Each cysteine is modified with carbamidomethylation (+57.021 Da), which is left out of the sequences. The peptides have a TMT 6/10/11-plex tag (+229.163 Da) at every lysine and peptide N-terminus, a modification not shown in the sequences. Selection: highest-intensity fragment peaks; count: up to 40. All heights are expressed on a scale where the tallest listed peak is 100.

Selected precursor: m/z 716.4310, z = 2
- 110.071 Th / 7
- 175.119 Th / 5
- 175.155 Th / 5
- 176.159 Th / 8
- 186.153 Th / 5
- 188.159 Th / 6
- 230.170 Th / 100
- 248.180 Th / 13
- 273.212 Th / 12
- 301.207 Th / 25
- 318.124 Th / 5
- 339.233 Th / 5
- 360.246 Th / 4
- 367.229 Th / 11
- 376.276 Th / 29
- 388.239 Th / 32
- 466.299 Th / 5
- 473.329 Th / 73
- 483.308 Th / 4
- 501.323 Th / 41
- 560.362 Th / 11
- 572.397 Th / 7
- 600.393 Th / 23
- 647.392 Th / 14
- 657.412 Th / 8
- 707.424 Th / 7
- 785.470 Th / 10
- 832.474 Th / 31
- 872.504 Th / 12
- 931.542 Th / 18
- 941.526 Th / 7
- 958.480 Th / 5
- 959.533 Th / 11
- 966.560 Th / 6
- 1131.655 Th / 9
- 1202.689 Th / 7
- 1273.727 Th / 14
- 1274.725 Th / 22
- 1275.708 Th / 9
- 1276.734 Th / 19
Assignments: 376.276 = y1 +K; 473.329 = y2 +P; 560.362 = y3 +S; 647.392 = y4 +S; 832.474 = y6 +GQ; 931.542 = y7 +V; 1131.655 = y9 +SL; 301.207 = b1 +A; 388.239 = b2 +S; 501.323 = b3 +L; 600.393 = b4 +V; 657.412 = b5 +G; 785.470 = b6 +Q; 872.504 = b7 +S; 959.533 = b8 +S; 483.308 = b3-H2O; 941.526 = b8-H2O; 273.212 = a1; 360.246 = a2; 572.397 = a4; 707.424 = precursor-H2O++; 230.170 = intact tag
Top hit: ASLVGQSSPK
Posterior probability: 99%
Calculated mass: 1430.8499 Da; Mass error: -1.7 ppm; Bonds covered: 9 of 9; Species: Mus musculus; Observed mass: 1430.847 Da; Specificity: one end was not made by the enzyme; Stretches of unproven order: none

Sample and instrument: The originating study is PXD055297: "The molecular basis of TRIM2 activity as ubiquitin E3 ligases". The study covers Homo sapiens and Mus musculus. Conditions of this sample: method: TMT isobaric labelling, high pH reversed-phase fractionation, nanoLC-MS/MS DDA; fraction: fraction 3. Digested with trypsin. The technique used to fragment the peptides was HCD.